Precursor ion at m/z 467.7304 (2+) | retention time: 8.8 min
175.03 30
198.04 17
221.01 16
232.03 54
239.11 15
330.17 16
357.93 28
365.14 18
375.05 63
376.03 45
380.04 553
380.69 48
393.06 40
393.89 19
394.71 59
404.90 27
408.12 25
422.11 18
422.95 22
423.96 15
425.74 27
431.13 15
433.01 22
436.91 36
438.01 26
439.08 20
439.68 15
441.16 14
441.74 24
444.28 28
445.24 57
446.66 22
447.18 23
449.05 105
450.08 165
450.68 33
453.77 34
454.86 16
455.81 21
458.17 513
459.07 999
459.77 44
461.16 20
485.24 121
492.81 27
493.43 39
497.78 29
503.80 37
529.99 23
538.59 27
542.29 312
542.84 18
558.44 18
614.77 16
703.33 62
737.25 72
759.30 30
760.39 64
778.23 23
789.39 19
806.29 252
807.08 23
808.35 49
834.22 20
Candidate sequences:
1. SSSMGRPGR (0.70)
2. SSSMGPRGR (0.25)
The peaks leave doubt about the order of one residue pair.
Measured neutral mass: 933.446 Da
Peak assignments, taking the likeliest candidate:
- y2, 232.03
- b4-H2O, 375.05
- b4, 393.06
- b5, 450.08
- precursor-H2O^2, 459.07
- y4, 485.24
- y5, 542.29
- b7, 703.33

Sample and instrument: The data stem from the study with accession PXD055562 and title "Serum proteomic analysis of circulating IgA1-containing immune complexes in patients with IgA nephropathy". The sample was obtained from Homo sapiens. The proteins had been digested by trypsin. Mass spectrometer: LTQ Orbitrap Velos. Fragment m/z values are accurate only to about 0.5.